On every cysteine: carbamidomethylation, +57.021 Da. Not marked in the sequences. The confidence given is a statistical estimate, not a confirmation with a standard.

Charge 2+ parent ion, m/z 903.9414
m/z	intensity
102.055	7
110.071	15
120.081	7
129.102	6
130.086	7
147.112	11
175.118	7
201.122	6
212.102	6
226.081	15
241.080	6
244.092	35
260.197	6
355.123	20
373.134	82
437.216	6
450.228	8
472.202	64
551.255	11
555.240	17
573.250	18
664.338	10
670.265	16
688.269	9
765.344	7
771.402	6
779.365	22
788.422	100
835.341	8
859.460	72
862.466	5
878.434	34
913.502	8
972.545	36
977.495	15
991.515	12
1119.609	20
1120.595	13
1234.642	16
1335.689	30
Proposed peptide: (+27.99)-SQEVTDFLAPLQTSSR 85%
Chemical formula: C77H123N21O29
Backbone bonds with an ion: 10 of 15
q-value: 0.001
Neutral mass: 1805.868 Da
Peak assignments:
| m/z | ion |
|---|---|
| 175.118 | y1 |
| 450.228 | y4 |
| 788.422 | y7 |
| 859.460 | y8 |
| 972.545 | y9 |
| 1119.609 | y10 |
| 1234.642 | y11 |
| 1335.689 | y12 |
| 244.092 | b2 |
| 373.134 | b3 |
| 472.202 | b4 |
| 573.250 | b5 |
| 688.269 | b6 |
| 835.341 | b7 |
| 771.402 | y7-17 |
| 226.081 | b2-18 |
| 355.123 | b3-18 |
| 555.240 | b5-18 |
| 670.265 | b6-18 |
| 201.122 | VT internal |
| 102.055 | immonium E |
| 120.081 | immonium F |
| 1120.595 | y10 13C |

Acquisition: Species in the dataset: Mus musculus and Rattus norvegicus. Recorded for this sample: material: brain plasma membrane-enriched fraction; genotype: TRPC1 knockout; treatment: affinity purification with anti-TRPC1 antibodies (1A+1B); extract: solubilised in ComplexioLyte CL-91. Digest: trypsin.